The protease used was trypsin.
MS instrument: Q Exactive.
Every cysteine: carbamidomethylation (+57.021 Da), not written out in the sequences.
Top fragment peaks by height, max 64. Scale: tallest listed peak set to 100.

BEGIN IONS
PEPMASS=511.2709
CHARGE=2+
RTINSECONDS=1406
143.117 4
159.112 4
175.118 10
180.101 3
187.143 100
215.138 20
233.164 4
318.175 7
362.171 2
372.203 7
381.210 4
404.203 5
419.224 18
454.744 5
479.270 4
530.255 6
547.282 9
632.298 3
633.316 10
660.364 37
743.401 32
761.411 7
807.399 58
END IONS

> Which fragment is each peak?
318.175 is y4+, 419.224 is y5+, 547.282 is y6+, 660.364 is y7+, 807.399 is y8+, 404.203 is y8++, 215.138 is b2+, 362.171 is b3+, 530.255 is y6-NH3+, 743.401 is y8-CH4SO+, 372.203 is y8-CH4SO++, 187.143 is a2+, 479.270 is precursor-CH4SO++

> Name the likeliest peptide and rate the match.
TLM(+15.99)LQTGGGK (prob. 0.99)

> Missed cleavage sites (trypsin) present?
None.